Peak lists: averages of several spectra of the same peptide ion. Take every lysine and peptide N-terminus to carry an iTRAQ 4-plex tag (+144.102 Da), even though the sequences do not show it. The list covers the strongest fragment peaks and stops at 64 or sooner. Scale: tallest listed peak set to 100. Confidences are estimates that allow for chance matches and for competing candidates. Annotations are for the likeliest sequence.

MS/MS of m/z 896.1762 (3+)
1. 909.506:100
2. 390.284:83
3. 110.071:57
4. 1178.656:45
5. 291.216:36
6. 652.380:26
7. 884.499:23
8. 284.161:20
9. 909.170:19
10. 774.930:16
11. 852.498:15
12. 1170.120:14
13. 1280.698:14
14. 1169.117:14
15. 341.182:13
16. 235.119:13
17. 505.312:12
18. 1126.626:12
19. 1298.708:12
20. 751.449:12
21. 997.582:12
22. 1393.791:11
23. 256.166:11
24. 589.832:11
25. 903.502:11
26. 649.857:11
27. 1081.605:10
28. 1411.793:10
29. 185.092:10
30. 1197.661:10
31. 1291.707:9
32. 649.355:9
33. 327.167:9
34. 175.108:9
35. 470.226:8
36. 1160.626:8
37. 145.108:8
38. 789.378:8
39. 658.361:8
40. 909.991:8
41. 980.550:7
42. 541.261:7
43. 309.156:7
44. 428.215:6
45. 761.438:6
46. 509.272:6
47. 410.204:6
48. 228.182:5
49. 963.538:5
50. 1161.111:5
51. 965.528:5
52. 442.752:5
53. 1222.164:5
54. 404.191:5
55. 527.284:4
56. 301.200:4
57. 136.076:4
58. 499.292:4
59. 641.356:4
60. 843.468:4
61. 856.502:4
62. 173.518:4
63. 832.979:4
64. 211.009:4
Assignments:
| m/z | ion |
|---|---|
| 291.216 | y1 +K |
| 390.284 | y2 +V |
| 505.312 | y3 +D |
| 652.380 | y4 +F |
| 751.449 | y5 +V |
| 852.498 | y6 +T |
| 980.550 | y7 +Q |
| 1081.605 | y8 +T |
| 1178.656 | y9 +P |
| 589.832 | y9++ |
| 658.361 | y10++ +H |
| 301.200 | b2 +VG |
| 963.538 | y7-NH3 |
| 649.355 | y10-H2O++ |
| 909.506 | b15-NH3++ |
| 235.119 | internal-HP |
| 309.156 | internal-PTQ-H2O |
| 327.167 | internal-PTQ |
| 428.215 | internal-PTQT |
| 527.284 | internal-PTQTV |
| 110.071 | immonium H |
| 145.108 | cleaved tag |
| 649.857 | y10-H2O++ isotope |
Putative IDs: {"VGEAAKLEATLHPTQTVFDVK": "99%"}
Formula: C113[13C]9H200N29[15N]3O35; Explained intensity: 57%; Bond coverage: 11 of 20

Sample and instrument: The specimen is from Plasmodium falciparum. Acquired with HCD fragmentation.